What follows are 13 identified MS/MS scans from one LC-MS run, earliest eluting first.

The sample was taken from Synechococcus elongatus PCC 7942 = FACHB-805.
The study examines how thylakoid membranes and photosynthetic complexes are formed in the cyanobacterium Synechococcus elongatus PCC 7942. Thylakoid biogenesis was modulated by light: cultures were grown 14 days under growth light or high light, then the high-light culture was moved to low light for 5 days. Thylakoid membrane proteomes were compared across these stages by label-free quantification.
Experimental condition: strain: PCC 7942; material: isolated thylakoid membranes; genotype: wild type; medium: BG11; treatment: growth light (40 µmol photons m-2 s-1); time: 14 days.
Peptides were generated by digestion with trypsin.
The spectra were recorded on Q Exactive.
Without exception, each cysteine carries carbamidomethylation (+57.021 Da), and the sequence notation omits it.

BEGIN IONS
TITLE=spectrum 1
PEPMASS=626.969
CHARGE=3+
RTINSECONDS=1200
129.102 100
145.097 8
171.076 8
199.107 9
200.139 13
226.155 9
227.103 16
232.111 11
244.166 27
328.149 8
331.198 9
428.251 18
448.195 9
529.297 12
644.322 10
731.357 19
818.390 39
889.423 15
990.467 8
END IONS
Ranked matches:
1. AKPETSSTSTASSDTPSPK, 0.99
Intensity explained: 90%; Bond coverage: 10 of 18; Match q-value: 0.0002; Protein: Signal peptidase I (Synpcc7942_0487, Q31R00); Order taken from the database: A1-K2, P3-S9, P18-K19
Interpreted peaks:
y(1)-18: 129.102
internal-TP: 199.107
b(2): 200.139
y(2)-18: 226.155
internal-PE: 227.103
y(2): 244.166
internal-PET: 328.149
y(3): 331.198
y(4): 428.251
y(5): 529.297
y(6): 644.322
y(7): 731.357
y(8): 818.390
b(9): 889.423
b(10): 990.467

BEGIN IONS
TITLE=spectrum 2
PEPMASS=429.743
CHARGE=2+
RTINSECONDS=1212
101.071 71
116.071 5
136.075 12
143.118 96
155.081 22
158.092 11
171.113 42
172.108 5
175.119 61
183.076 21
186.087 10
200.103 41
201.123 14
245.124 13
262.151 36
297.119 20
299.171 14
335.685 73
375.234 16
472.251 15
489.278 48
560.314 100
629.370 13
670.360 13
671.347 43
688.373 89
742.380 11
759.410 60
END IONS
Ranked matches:
1. VAQANLSR, 0.99
Intensity explained: 90%; Bond coverage: 7 of 7; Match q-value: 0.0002; Order taken from the database: none
Interpreted peaks:
imm Q: 101.071
a(2): 143.118
y(1)-17: 158.092
b(2): 171.113
internal-AQ-28: 172.108
y(1): 175.119
internal-AN: 186.087
internal-AQ: 200.103
internal-LS: 201.123
y(2)-17: 245.124
y(2): 262.151
b(3): 299.171
y(6)-18^2+: 335.685
y(3): 375.234
y(4)-17: 472.251
y(4): 489.278
y(5): 560.314
y(6)-18: 670.360
y(6)-17: 671.347
y(6): 688.373
y(7)-17: 742.380
y(7): 759.410

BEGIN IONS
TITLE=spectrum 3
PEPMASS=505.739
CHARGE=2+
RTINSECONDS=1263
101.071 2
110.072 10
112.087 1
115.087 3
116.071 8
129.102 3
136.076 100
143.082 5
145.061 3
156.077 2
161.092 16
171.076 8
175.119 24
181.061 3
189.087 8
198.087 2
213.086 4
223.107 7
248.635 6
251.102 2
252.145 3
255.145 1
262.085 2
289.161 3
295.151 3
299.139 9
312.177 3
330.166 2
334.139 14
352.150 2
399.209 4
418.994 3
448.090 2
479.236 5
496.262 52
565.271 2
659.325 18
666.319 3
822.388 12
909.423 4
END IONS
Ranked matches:
1. TSYYPSHR, 0.99
Intensity explained: 82%; Bond coverage: 7 of 7; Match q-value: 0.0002; Order taken from the database: none
Interpreted peaks:
imm H: 110.072
imm R-17: 112.087
imm Y: 136.076
a(2): 161.092
b(2)-18: 171.076
y(1): 175.119
b(2): 189.087
internal-SY-28: 223.107
y(4)^2+: 248.635
internal-SY: 251.102
y(2)-17: 295.151
y(2): 312.177
y(5)^2+: 330.166
b(3)-18: 334.139
b(3): 352.150
y(3): 399.209
y(4)-17: 479.236
y(4): 496.262
y(5): 659.325
y(6): 822.388
y(7): 909.423

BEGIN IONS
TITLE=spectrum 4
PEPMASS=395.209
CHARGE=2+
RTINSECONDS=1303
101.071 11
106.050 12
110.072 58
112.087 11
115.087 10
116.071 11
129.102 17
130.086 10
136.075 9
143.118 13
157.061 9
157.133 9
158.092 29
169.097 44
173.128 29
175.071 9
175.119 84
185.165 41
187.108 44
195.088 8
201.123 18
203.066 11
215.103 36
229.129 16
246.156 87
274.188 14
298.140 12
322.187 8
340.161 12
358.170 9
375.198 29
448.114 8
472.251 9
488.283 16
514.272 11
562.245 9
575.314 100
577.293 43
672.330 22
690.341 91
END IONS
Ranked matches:
1. VDSLEAR, 0.99
Intensity explained: 62%; Bond coverage: 6 of 6; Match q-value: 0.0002; Order taken from the database: none
Interpreted peaks:
imm R-17: 112.087
y(1)-17: 158.092
internal-SL-28: 173.128
internal-DS-28: 175.071
y(1): 175.119
a(2): 187.108
internal-SL: 201.123
internal-DS: 203.066
b(2): 215.103
y(2)-17: 229.129
y(2): 246.156
y(3)-17: 358.170
y(3): 375.198
y(4): 488.283
y(5): 575.314
y(6)-18: 672.330
y(6): 690.341

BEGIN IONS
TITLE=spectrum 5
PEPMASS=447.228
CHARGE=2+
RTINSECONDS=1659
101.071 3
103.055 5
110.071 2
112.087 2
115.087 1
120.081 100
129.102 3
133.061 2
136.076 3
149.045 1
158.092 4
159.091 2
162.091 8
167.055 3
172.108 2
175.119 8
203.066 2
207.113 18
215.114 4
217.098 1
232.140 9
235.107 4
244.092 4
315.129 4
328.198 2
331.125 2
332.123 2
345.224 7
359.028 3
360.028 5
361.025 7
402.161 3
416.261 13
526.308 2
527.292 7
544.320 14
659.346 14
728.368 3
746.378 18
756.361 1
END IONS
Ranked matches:
1. FSDQAIGR, 0.99
Intensity explained: 83%; Bond coverage: 7 of 7; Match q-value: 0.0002; Order taken from the database: none
Interpreted peaks:
imm Q: 101.071
imm R-17: 112.087
imm F: 120.081
y(1)-17: 158.092
y(1): 175.119
internal-SD: 203.066
a(2): 207.113
y(2)-17: 215.114
b(2)-18: 217.098
y(2): 232.140
b(2): 235.107
internal-DQ: 244.092
internal-DQA: 315.129
y(3)-17: 328.198
internal-SDQ: 331.125
b(3)-18: 332.123
y(3): 345.224
internal-SDQA: 402.161
y(4): 416.261
y(5)-17: 527.292
y(5): 544.320
y(6): 659.346
y(7)-18: 728.368
y(7): 746.378

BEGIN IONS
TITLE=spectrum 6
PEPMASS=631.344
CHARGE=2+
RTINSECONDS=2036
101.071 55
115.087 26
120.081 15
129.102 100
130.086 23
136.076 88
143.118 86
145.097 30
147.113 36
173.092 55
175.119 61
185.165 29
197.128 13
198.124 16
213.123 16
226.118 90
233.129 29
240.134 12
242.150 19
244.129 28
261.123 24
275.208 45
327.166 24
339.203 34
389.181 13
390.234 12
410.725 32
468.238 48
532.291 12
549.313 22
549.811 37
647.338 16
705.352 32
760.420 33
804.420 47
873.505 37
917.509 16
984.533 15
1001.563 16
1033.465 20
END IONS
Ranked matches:
1. YPQLLQEDKK, 0.99
Intensity explained: 45%; Bond coverage: 8 of 9; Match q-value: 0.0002; Protein: Small ribosomal subunit protein uS3 (rpsC, Q31L13); Order taken from the database: Q6-E7
Interpreted peaks:
imm Q: 101.071
y(1)-18: 129.102
y(1)-17: 130.086
imm Y: 136.076
y(1): 147.113
a(2): 233.129
b(2): 261.123
y(2): 275.208
internal-PQL: 339.203
b(3): 389.181
y(3): 390.234
y(9)^2+: 549.811
y(5): 647.338
y(6): 760.420
y(7): 873.505
y(8)-17: 984.533
y(8): 1001.563

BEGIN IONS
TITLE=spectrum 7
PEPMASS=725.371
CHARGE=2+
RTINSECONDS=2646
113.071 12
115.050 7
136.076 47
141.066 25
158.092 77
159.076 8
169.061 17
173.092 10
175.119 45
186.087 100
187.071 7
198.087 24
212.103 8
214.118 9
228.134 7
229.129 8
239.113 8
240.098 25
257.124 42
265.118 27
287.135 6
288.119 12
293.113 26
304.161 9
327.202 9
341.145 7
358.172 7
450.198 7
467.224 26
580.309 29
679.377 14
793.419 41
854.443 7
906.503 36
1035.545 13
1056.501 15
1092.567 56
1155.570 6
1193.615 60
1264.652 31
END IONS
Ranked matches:
1. NAATGEINVIYER, 0.99
Intensity explained: 92%; Bond coverage: 11 of 12; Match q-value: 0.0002; Order taken from the database: N1-A2
Interpreted peaks:
imm Y: 136.076
internal-TG-18: 141.066
a(2): 158.092
internal-TG: 159.076
b(2)-17: 169.061
internal-AT: 173.092
y(1): 175.119
b(2): 186.087
internal-GE: 187.071
internal-NV: 214.118
internal-IN: 228.134
a(3): 229.129
b(3)-18: 239.113
b(3)-17: 240.098
b(3): 257.124
internal-YE-28: 265.118
y(2)-17: 287.135
internal-TGE: 288.119
internal-YE: 293.113
y(2): 304.161
internal-INV: 327.202
b(4)-17: 341.145
b(4): 358.172
y(3)-17: 450.198
y(3): 467.224
y(4): 580.309
y(5): 679.377
y(6): 793.419
y(7): 906.503
y(8): 1035.545
y(9): 1092.567
y(10): 1193.615
y(11): 1264.652

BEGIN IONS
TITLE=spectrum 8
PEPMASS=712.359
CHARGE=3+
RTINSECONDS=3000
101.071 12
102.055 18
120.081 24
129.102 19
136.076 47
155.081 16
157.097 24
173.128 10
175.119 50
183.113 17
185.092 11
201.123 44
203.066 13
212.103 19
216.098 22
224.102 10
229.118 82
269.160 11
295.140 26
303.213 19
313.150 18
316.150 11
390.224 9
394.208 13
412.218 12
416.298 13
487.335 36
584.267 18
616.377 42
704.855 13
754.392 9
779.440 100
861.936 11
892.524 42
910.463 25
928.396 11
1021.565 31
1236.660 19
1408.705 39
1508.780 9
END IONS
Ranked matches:
1. IDSPGGTVGDSQEIYEALKR, 0.99
Intensity explained: 85%; Bond coverage: 14 of 19; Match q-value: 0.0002; Protein: Signal peptide peptidase A. Serine peptidase. MEROPS family S49 (Synpcc7942_1916, Q31LX3); Order taken from the database: I1-D2, G5-T7, G9-D10, S11-Q12
Interpreted peaks:
imm Q: 101.071
imm E: 102.055
internal-VG-28: 129.102
imm Y: 136.076
internal-PG: 155.081
internal-VG: 157.097
y(1): 175.119
internal-SP: 185.092
a(2): 201.123
internal-DS: 203.066
internal-PGG: 212.103
internal-SQ: 216.098
b(2): 229.118
y(2): 303.213
internal-PGGT: 313.150
b(3): 316.150
y(6)^2+: 390.224
internal-PGGTV: 412.218
y(3): 416.298
y(4): 487.335
y(5): 616.377
y(12)^2+: 704.855
y(13)^2+: 754.392
y(6): 779.440
y(16)^2+: 861.936
y(7): 892.524
y(17)^2+: 910.463
y(8): 1021.565
y(10): 1236.660
y(12): 1408.705

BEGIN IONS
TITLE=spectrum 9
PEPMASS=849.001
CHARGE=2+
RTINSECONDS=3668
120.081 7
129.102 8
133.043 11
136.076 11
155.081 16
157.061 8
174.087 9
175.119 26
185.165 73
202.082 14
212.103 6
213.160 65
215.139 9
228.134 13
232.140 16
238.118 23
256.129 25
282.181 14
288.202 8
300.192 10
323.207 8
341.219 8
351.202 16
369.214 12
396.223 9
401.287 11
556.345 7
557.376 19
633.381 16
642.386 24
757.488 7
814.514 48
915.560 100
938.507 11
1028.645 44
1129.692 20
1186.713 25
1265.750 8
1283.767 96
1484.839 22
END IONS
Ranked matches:
1. IVSNPGTITGSIGVILR, 0.99
Intensity explained: 87%; Bond coverage: 13 of 16; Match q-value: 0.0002; Protein: Signal peptide peptidase A. Serine peptidase. MEROPS family S49 (Synpcc7942_1916, Q31LX3); Order taken from the database: I1-V2, S11-I12, G13-V14
Interpreted peaks:
internal-PG: 155.081
internal-SN-28: 174.087
y(1): 175.119
a(2): 185.165
internal-SN: 202.082
internal-NP: 212.103
b(2): 213.160
internal-TI: 215.139
internal-PGT-18: 238.118
internal-PGT: 256.129
b(3)-18: 282.181
y(2): 288.202
b(3): 300.192
internal-PGTI: 369.214
b(4)-18: 396.223
y(3): 401.287
y(11)-18^2+: 556.345
y(5): 557.376
y(13)-18^2+: 633.381
y(13)^2+: 642.386
y(7): 757.488
y(8): 814.514
y(9): 915.560
y(10): 1028.645
y(11): 1129.692
y(12): 1186.713
y(13)-18: 1265.750
y(13): 1283.767
y(15): 1484.839

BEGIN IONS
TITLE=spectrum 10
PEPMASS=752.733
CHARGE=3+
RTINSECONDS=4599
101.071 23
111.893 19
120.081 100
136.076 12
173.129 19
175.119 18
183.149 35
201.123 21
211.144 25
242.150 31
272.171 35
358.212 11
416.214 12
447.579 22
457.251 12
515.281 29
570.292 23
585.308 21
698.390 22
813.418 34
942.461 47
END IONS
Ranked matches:
1. SSLQVIPLFETVEDLQNAPR, 0.90
Intensity explained: 87%; Bond coverage: 9 of 19; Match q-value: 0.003; Order taken from the database: S1-Q4, I6-V12, N17-A18
Interpreted peaks:
imm Q: 101.071
imm F: 120.081
internal-SL-28: 173.129
y(1): 175.119
internal-IP-28: 183.149
internal-SL: 201.123
internal-IP: 211.144
internal-LQ: 242.150
y(2): 272.171
internal-PLF: 358.212
b(4): 416.214
y(4): 457.251
b(5): 515.281
y(5): 585.308
y(6): 698.390
y(7): 813.418
y(8): 942.461

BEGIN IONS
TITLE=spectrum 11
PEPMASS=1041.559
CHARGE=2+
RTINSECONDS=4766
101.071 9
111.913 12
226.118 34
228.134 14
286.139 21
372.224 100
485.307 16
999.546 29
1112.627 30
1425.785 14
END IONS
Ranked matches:
1. ADVQGSVEAILGSLEQLPQK, 0.90
Intensity explained: 96%; Bond coverage: 6 of 19; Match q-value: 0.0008; Order taken from the database: A1-V3, Q4-V7, E8-I10, G12-Q16, P18-K20
Interpreted peaks:
imm Q: 101.071
internal-PQ: 226.118
internal-VQ: 228.134
b(3): 286.139
y(3): 372.224
y(4): 485.307
y(9): 999.546
y(10): 1112.627
y(13): 1425.785

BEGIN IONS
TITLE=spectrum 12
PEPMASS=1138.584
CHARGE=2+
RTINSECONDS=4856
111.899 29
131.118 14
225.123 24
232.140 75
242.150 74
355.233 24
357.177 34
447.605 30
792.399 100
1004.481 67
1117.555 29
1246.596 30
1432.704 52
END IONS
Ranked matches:
1. LQLQDFVSVELPDGLFQDGR, 0.90
Intensity explained: 87%; Bond coverage: 8 of 19; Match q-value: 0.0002; Protein: Type IV pilus assembly protein PilM (Synpcc7942_2453, Q31KD6); Order taken from the database: L1-Q2, Q4-V7, S8-V9, P12-D13, G14-D18, G19-R20
Interpreted peaks:
b(2)-17: 225.123
y(2): 232.140
b(2): 242.150
b(3): 355.233
internal-LQD: 357.177
y(7): 792.399
y(9): 1004.481
y(10): 1117.555
y(11): 1246.596
y(13): 1432.704

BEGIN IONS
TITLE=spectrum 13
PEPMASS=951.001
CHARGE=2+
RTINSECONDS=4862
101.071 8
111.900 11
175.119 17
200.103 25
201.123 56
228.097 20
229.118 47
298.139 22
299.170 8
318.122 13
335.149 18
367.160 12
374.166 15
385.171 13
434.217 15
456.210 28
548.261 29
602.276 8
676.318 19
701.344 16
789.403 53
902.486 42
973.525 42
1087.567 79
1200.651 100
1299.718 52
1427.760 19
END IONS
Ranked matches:
1. DLSSAQVLNAILQNVCR, 0.99
Intensity explained: 92%; Bond coverage: 12 of 16; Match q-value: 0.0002; Protein: Glucose-6-phosphate 1-dehydrogenase (zwf, P29686); Order taken from the database: D1-L2, S3-Q6
Interpreted peaks:
imm Q: 101.071
y(1): 175.119
internal-AQ: 200.103
a(2): 201.123
b(2): 229.118
b(3)-18: 298.139
internal-AQV: 299.170
y(2)-17: 318.122
y(2): 335.149
internal-SSAQ: 374.166
b(4)-18: 385.171
y(3): 434.217
b(5)-18: 456.210
y(4): 548.261
b(6): 602.276
y(5): 676.318
b(7): 701.344
y(6): 789.403
y(7): 902.486
y(8): 973.525
y(9): 1087.567
y(10): 1200.651
y(11): 1299.718